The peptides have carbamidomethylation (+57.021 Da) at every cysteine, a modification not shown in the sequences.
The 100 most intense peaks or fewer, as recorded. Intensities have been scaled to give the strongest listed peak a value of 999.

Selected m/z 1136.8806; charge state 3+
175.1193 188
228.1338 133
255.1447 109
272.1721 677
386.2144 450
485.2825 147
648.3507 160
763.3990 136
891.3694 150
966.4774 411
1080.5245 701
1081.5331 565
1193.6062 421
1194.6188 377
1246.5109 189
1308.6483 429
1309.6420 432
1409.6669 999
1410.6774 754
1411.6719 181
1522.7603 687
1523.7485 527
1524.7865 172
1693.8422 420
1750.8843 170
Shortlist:
1. AAEYM[+15.9949]THAPNGSINSVGGIITDINGFNYVNPR [highly likely]
Mods: oxidation on M5; Molecular formula: C148H226N42O49S; Calculated mass: 3407.6205 Da; Mass error: -0.1 ppm; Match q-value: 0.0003; Order not fixed by the main ion series: A1-A8, P9-S12, I13-I19, G25-N27
Annotated peaks:
175.1193,y(1)
228.1338,internal IN
255.1447,y(2)-NH3
272.1721,y(2)
386.2144,y(3)
485.2825,y(4)
648.3507,y(5)
891.3694,b(8)
966.4774,y(8)
1080.5245,y(9)
1081.5331,y(9) iso1
1193.6062,y(10)
1194.6188,y(10) iso1
1246.5109,b(12)
1308.6483,y(11)
1309.6420,y(11) iso1
1409.6669,y(12)
1410.6774,y(12) iso1
1411.6719,y(12) iso2
1522.7603,y(13)

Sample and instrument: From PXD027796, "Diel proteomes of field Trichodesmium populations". Sample conditions: organism: Trichodesmium; material: colonies of mixed morphology; setting: open ocean surface, subtropical Atlantic; extract: SDS protein extract, tryptic digest. Protease: trypsin. Spectra were acquired on Q Exactive HF.